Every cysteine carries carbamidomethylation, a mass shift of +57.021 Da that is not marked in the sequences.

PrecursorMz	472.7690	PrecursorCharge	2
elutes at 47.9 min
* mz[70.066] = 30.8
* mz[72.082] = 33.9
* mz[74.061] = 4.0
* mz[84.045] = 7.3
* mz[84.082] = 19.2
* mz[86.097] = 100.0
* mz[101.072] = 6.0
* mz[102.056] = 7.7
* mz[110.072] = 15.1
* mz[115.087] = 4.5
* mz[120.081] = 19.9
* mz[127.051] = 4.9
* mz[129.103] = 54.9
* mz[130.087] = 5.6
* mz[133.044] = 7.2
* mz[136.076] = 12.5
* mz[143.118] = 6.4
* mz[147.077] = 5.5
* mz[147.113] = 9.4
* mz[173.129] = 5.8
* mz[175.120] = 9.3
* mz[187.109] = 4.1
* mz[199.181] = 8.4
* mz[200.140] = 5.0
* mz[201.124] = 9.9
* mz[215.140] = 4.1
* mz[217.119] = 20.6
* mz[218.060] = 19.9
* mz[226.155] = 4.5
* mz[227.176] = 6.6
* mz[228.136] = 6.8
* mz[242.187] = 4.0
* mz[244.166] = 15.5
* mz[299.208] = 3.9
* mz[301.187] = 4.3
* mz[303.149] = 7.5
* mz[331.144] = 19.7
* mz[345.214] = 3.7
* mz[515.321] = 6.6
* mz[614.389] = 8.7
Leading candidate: CGIVGLKPT
ID confidence: good
Mods: only the fixed ones; Calculated mass: 943.5161 Da; Precursor mass error: +7.8 ppm; Intensity explained: 57%; Backbone bonds with an ion: 5 of 8; Observed mass: 943.523 Da; Stretches of unproven order: C1-G2, G5-L6, P8-T9
Peak assignments: 70.066 imm. P; 72.082 imm. V; 74.061 imm. T; 84.082 imm. K-NH3; 86.097 imm. L/I; 102.056 y1-H2O; 133.044 a1; 217.119 y2; 218.060 b2; 226.155 internal KP; 242.187 internal LK; 299.208 internal GLK; 303.149 a3; 331.144 b3; 345.214 y3; 515.321 y5; 614.389 y6

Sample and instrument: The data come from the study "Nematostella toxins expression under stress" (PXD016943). The sample originates from Nematostella vectensis. Sample conditions: material: whole polyps (3 females pooled); strain: North Carolina population; treatment: control (20 °C, normal conditions). The digestion used trypsin. Peptides were fragmented with HCD and the spectra were recorded on Q Exactive.